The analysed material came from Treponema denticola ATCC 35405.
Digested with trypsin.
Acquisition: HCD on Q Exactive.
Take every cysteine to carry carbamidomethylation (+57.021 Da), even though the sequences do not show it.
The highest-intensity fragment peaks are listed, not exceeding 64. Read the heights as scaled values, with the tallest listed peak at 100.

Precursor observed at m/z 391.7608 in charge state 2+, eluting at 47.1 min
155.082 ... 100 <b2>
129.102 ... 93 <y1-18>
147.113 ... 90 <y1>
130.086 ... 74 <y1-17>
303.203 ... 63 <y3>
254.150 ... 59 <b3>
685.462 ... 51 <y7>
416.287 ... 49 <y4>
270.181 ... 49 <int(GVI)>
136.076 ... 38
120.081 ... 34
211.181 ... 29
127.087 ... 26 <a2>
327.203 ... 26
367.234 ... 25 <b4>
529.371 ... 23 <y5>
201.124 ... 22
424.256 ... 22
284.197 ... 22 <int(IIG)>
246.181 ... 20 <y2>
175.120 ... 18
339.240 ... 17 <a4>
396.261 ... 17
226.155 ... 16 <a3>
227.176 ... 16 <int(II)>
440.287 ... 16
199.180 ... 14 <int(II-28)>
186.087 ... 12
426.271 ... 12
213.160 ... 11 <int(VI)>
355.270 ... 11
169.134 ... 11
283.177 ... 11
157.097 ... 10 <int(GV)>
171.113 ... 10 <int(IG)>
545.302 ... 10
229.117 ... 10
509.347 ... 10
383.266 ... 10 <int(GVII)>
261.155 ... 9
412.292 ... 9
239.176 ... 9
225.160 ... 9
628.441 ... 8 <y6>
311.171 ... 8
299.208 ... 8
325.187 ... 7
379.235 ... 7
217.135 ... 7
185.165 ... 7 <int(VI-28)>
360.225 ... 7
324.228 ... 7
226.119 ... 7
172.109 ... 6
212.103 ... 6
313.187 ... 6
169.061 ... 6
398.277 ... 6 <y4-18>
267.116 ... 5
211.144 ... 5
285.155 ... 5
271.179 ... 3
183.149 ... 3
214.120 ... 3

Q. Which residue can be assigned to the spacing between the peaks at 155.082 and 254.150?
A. The spacing comes out at 99.068. That corresponds to valine (V), residue mass 99.068.

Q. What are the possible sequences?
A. PGVIIGVK
Confidence: 0.99
Other possibilities: nothing close

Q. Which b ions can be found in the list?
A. b2, b3 and b4.

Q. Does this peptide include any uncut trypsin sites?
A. No site was missed.

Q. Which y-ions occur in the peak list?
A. y1, y2, y3, y4, y5, y6 and y7.